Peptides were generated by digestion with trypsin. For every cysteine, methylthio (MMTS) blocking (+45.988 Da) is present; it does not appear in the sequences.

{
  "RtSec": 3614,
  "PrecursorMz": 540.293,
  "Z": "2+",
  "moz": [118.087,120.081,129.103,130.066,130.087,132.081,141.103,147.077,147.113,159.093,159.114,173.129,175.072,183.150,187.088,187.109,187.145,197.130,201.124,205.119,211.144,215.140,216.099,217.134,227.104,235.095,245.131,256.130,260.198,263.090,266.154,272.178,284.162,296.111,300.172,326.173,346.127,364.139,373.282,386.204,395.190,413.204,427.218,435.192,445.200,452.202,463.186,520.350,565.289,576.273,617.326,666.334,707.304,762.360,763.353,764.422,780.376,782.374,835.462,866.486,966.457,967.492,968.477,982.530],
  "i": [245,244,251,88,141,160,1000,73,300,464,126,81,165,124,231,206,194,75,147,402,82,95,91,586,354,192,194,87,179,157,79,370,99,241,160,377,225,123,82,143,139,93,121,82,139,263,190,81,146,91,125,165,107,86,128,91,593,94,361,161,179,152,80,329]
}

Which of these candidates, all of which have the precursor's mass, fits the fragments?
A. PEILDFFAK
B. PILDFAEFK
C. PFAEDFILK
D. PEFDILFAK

C fits best. Matched ions (b and y): 3 for A, 3 for B, 9 for C and 3 for D.

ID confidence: very high
Assignments: 120.081: imm. F, 129.103: y(1)-18, 130.087: y(1)-17, 147.113: y(1), 217.134: a(2), 245.131: b(2), 260.198: y(2), 373.282: y(3), 463.186: FAED internal, 520.350: y(4), 707.304: b(6), 764.422: y(6), 835.462: y(7), 982.530: y(8)